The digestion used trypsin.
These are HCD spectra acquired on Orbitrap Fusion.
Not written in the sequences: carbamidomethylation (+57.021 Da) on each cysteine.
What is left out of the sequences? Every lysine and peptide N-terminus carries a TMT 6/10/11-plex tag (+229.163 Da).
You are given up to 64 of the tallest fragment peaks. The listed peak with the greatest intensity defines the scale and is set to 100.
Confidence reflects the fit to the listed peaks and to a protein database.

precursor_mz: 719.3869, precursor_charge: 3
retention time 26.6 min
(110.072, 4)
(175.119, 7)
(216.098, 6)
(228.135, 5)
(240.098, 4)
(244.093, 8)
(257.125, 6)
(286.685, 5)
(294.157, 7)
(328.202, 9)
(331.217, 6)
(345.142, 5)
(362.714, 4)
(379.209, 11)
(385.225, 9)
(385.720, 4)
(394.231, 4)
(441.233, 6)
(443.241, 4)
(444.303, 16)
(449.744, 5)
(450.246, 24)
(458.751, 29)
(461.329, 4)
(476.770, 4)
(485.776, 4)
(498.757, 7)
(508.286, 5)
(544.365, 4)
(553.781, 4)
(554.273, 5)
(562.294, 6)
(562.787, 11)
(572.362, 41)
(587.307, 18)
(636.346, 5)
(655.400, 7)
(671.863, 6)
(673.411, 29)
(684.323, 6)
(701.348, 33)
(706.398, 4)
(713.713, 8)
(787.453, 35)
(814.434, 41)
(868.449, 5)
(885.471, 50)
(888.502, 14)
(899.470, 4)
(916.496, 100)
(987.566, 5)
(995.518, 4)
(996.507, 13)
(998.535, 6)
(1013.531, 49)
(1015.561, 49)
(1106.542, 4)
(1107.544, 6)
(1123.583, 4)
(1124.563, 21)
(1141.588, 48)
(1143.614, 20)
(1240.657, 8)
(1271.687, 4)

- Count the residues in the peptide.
  The peptide is 17 residues long.

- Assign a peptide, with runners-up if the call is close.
  1. TLQTNEVQQALNHAGFR: almost certain, 99%

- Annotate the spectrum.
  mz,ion
175.119,y1+
379.209,y3+
450.246,y4+
587.307,y5+
294.157,y5++
701.348,y6+
814.434,y7+
885.471,y8+
443.241,y8++
1013.531,y9+
1141.588,y10+
1240.657,y11+
331.217,b1+
444.303,b2+
572.362,b3+
673.411,b4+
787.453,b5+
916.496,b6+
1015.561,b7+
1143.614,b8+
1271.687,b9+
684.323,y6-NH3+
868.449,y8-NH3+
996.507,y9-NH3+
498.757,y9-NH3++
1124.563,y10-NH3+
562.787,y10-NH3++
655.400,b4-H2O+
899.470,b6-NH3+
998.535,b7-NH3+
544.365,a3+
888.502,a6+
987.566,a7+
713.713,p-NH3+++
216.098,int(TN)
228.135,int(VQ)
244.093,int(NE)
257.125,int(QQ)
345.142,int(TNE)
110.072,imm(H)

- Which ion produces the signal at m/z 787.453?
  The peak at m/z 787.453 comes from b5+, that is, the first 5 residues (TLQTN), charge 1+.

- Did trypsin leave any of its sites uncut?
  No missed sites.

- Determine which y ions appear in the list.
  y1, y3, y4, y5, y6, y7, y8, y9, y10 and y11.

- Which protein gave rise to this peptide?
  EF-hand domain-containing protein (CHLRE_03g200050v5, A8IXR0), residues 84 to 100.